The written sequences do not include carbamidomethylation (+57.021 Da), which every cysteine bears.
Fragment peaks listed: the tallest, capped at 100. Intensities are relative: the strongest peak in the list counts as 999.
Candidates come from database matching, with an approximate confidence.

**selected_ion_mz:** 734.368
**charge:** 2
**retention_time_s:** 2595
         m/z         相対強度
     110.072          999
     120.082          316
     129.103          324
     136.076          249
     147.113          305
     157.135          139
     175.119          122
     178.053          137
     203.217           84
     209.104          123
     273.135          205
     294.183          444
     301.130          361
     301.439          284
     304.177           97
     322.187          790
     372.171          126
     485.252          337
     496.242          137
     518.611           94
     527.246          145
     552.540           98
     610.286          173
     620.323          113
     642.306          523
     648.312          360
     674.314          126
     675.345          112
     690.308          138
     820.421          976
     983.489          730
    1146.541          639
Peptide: LAHYYPINSDFK (almost certain)
PTMs: none | Elemental formula: C70H98N16O19 | Matched intensity: 88% | Bond coverage: 8 of 11 | Species: Danio rerio | Order not shown by the fragments: L1-A2, P6-I7, S9-D10
Matched peaks: 110.072 is immonium H; 120.082 is immonium F; 129.103 is y1-H2O; 136.076 is immonium Y; 147.113 is y1; 157.135 is a2; 209.104 is AH internal; 273.135 is HY-CO internal; 294.183 is y2; 301.130 is HY internal; 304.177 is b3-H2O; 322.187 is b3; 485.252 is b4; 496.242 is y4; 527.246 is PINSD internal; 610.286 is y5; 620.323 is a5; 642.306 is y10^2+; 648.312 is b5; 674.314 is PINSDF internal; 820.421 is y7; 983.489 is y8; 1146.541 is y9

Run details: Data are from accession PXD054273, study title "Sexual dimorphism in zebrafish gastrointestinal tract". The sample was taken from Danio rerio. The sample: material: gastrointestinal tract. Protease: trypsin. Precursors were fragmented using HCD; instrument: Q Exactive HF.